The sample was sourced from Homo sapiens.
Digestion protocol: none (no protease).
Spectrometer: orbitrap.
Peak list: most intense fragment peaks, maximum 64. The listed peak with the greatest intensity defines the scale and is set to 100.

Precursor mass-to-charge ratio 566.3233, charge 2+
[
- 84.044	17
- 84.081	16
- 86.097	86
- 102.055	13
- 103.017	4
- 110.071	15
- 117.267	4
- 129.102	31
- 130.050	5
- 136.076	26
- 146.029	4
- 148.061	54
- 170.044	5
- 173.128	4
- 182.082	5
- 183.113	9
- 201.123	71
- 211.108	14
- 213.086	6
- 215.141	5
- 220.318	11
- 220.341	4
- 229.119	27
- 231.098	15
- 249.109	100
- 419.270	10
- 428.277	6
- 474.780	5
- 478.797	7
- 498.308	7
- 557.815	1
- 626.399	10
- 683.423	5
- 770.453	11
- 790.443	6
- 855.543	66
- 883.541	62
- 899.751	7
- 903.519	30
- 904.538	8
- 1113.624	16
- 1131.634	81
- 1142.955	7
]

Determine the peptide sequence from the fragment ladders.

The precursor m/z of 566.3233 at charge 2+ translates to a neutral mass of 1130.632 Da.

In the y series, reading runs from the C-terminus and begins at water plus a proton (19.018):
y1 148.061: +129.043 = E
y2 249.109: +101.048 = T
y? 790.443: +541.334 = residues left unassigned
y? 903.519: +113.076 = L/I
Spacing between the final y ion and MH+: 228.12 = perhaps D + L/I, or E + V (order unknown)

b ladder (N-terminus first), start = proton (1.007):
b2 229.119: +228.112 = perhaps D + L/I, or E + V, or M + P (order unknown)
b4 498.308: +269.189 = perhaps L/I + R (order unknown)
b5 626.399: +128.091 = K
b6 683.423: +57.024 = G
b7 770.453: +87.030 = S
b8 883.541: +113.088 = L/I
Beyond the last b ion, up to the whole peptide (MH+, less water): 230.09 = perhaps E + T (order unknown)

Joining the ladders at b 498.308 and y 790.443: 156.10 = R

Sequence with mass gaps: [gap 228.112]LRKGSLTE. L stands for leucine or isoleucine, which have the same mass.

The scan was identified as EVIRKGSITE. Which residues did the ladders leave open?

- EV: calculated 228.111, observed 228.112
Its calculated mass is 1130.630 Da, and the precursor gives 1130.632.

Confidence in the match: 99%
Peak annotations: 148.06 y1, 249.11 y2, 790.44 y7, 903.52 y8, 229.12 b2, 498.31 b4, 626.40 b5, 683.42 b6, 770.45 b7, 883.54 b8, 130.05 y1-H2O, 231.10 y2-H2O, 211.11 b2-H2O, 102.06 a1, 201.12 a2, 855.54 a8, 557.82 parent-NH3 2+, 1131.63 parent, 215.14 int(IT), 84.04 imm. E-H2O, 84.08 imm. K-NH3, 86.10 imm. L/I